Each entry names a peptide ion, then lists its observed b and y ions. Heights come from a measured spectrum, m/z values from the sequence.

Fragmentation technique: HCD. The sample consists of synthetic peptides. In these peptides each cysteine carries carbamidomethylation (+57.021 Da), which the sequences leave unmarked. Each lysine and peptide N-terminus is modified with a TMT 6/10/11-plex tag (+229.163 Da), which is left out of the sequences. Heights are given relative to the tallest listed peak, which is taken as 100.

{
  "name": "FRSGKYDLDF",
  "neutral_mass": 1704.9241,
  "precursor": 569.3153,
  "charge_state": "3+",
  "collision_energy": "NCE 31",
  "mz_array": [166.086, 267.173, 281.113, 310.690, 656.874, 665.354, 713.416, 770.930],
  "intensity_array": [100.0, 40.0, 60.0, 20.0, 100.0, 40.0, 40.0, 80.0],
  "ion": ["y_1", "b_2++", "y_2", "b_3++", "b_7++", "y_9++", "b_8++", "b_9++"]
}

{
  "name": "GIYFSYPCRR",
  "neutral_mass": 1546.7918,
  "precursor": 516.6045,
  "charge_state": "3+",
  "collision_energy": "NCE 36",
  "mz_array": [166.114, 175.119, 246.129, 287.192, 294.655, 331.220, 376.187, 400.276, 419.703, 491.251, 493.237, 563.339, 574.769, 588.303, 631.311, 687.347, 710.407, 751.367, 797.440, 838.399, 960.503, 985.467, 1057.556, 1217.586],
  "intensity_array": [3.0, 73.0, 1.0, 9.0, 23.0, 2.0, 7.0, 44.0, 4.0, 2.0, 7.0, 79.0, 9.0, 21.0, 5.0, 100.0, 42.0, 2.0, 48.0, 4.0, 7.0, 2.0, 1.0, 1.0],
  "ion": ["y_2++", "y_1", "y_3++", "b_1", "y_4++", "y_2", "y_5++", "b_2", "y_6++", "y_3", "y_7++", "b_3", "y_8++", "y_4", "y_9++", "b_9++", "b_4", "y_5", "b_5", "y_6", "b_6", "y_7", "b_7", "b_8"]
}

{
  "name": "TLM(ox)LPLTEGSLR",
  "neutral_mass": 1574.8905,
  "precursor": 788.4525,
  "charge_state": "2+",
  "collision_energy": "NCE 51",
  "mz_array": [175.119, 288.203, 331.218, 375.235, 432.257, 444.302, 561.299, 591.337, 662.347, 704.421, 775.431, 872.484, 985.568],
  "intensity_array": [100.0, 20.0, 93.0, 5.0, 51.0, 76.0, 18.0, 21.0, 8.0, 7.0, 3.0, 17.0, 5.0],
  "ion": ["y_1", "y_2", "b_1", "y_3", "y_4", "b_2", "y_5", "b_3", "y_6", "b_4", "y_7", "y_8", "y_9"]
}

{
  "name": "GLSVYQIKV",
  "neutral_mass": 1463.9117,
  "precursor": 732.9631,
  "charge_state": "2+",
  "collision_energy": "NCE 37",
  "mz_array": [287.192, 400.276, 475.344, 487.308, 586.376, 588.428, 674.424, 716.487, 749.440, 877.498, 879.550, 978.619, 990.582, 1065.651, 1178.735],
  "intensity_array": [60.0, 65.0, 100.0, 90.0, 81.0, 54.0, 90.0, 41.0, 62.0, 86.0, 55.0, 15.0, 44.0, 28.0, 6.0],
  "ion": ["b_1", "b_2", "y_2", "b_3", "b_4", "y_3", "b_8++", "y_4", "b_5", "b_6", "y_5", "y_6", "b_7", "y_7", "y_8"]
}

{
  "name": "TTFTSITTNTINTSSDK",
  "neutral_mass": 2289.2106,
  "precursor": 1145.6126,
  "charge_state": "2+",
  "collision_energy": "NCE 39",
  "mz_array": [331.218, 376.276, 432.266, 491.303, 578.335, 579.334, 665.367, 680.382, 766.414, 767.414, 880.457, 981.545, 993.541, 1082.593, 1094.589, 1196.636, 1208.632, 1297.684, 1309.680, 1410.768, 1524.811, 1610.844],
  "intensity_array": [25.0, 100.0, 28.0, 12.0, 16.0, 28.0, 18.0, 27.0, 16.0, 40.0, 34.0, 10.0, 6.0, 4.0, 5.0, 5.0, 6.0, 4.0, 5.0, 9.0, 3.0, 1.0],
  "ion": ["b_1", "y_1", "b_2", "y_2", "y_3", "b_3", "y_4", "b_4", "y_5", "b_5", "y_6", "b_7", "y_7", "b_8", "y_8", "b_9", "y_9", "b_10", "y_10", "b_11", "b_12", "y_13"]
}

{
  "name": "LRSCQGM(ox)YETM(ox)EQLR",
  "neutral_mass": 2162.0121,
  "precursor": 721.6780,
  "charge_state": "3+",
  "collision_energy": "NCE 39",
  "mz_array": [175.119, 250.181, 288.203, 293.697, 343.254, 373.713, 416.262, 437.742, 466.253, 499.355, 539.770, 545.304, 586.387, 621.302, 685.823, 692.340, 736.347, 793.387, 809.865, 922.430],
  "intensity_array": [100.0, 18.0, 12.0, 9.0, 9.0, 18.0, 48.0, 18.0, 50.0, 2.0, 34.0, 31.0, 8.0, 21.0, 24.0, 16.0, 15.0, 15.0, 5.0, 12.0],
  "ion": ["y_1", "b_2++", "y_2", "b_3++", "b_1", "b_4++", "y_3", "b_5++", "b_6++", "b_2", "b_7++", "y_4", "b_3", "b_8++", "b_9++", "y_5", "b_10++", "y_6", "b_11++", "y_7"]
}